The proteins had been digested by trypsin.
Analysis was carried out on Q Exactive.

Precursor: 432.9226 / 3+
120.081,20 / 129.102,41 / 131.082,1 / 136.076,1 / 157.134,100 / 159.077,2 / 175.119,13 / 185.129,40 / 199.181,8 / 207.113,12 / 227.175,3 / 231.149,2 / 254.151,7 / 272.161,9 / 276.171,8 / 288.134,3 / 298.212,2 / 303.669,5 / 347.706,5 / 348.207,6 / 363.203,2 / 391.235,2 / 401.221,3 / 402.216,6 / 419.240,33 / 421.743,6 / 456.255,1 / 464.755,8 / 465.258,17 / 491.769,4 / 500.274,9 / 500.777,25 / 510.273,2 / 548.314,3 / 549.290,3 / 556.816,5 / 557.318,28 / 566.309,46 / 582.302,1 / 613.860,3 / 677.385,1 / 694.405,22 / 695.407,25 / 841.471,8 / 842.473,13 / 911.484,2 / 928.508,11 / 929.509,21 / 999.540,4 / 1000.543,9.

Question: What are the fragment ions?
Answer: imm. F (120.081) | internal-AS-CO (131.082) | a2 (157.134) | internal-AS (159.077) | y1 (175.119) | b2 (185.129) | internal-LL-CO (199.181) | internal-LL (227.175) | internal-LAS-H2O (254.151) | internal-LAS (272.161) | internal-FK (276.171) | b3 (298.212) | y5(2+) (347.706) | internal-SFK (363.203) | y3-NH3 (402.216) | y3 (419.240) | y7(2+) (464.755) | y8(2+) (500.274) | internal-SFKF (510.273) | y9(2+) (556.816) | y4 (566.309) | y5 (694.405) | y6 (841.471) | y7-NH3 (911.484) | y7 (928.508) | y8 (999.540)

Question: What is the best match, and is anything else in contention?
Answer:
#1 ALLASFKFPFR	99%

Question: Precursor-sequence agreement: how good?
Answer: Using the theoretical m/z of 432.9203, one obtains an error of +5.3 ppm.

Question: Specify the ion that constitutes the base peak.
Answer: The peak at m/z 157.134 is the ion a2, which here means the first 2 residues (AL), charge 1+, minus CO.

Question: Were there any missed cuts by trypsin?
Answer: 1 in total, after K7.